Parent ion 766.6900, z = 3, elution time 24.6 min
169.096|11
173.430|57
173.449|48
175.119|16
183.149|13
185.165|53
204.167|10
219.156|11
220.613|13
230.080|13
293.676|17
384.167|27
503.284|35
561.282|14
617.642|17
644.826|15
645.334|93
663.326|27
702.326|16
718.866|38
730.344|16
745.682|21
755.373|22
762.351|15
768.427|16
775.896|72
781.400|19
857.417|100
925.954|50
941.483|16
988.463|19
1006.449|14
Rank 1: YM[Oxidation]HHYNFPAYSVGEARPSR - 90%
Mods: oxidation on M2; Molecular formula: C103H144N30O29S; Calculated monoisotopic mass: 2297.0436 Da; Precursor mass error: +2.0 ppm; Matched intensity: 54%; Bond coverage: 9 of 18; Order taken from the database: Y1-M2, P8-A9, Y10-E14, A15-S18
Peak assignments: int. PA = 169.096 | y1 = 175.119 | y5 2+ = 293.676 | b3-CH4SO = 384.167 | y10 2+ = 561.282 | y12 2+ = 645.334 | y17 3+ = 663.326 | y13 2+ = 718.866 | y7-NH3 = 755.373 | y14 2+ = 775.896 | y15 2+ = 857.417 | y16 2+ = 925.954 | y9-NH3 = 941.483

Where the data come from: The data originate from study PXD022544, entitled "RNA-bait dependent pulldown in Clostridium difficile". Material from Clostridioides difficile 630 was analysed. Sample details: strain: 630; material: cell lysate; extract: RNA-bait pull-down eluate (streptavidin beads). Proteins were digested with trypsin. Instrument and fragmentation method: Orbitrap Fusion, HCD.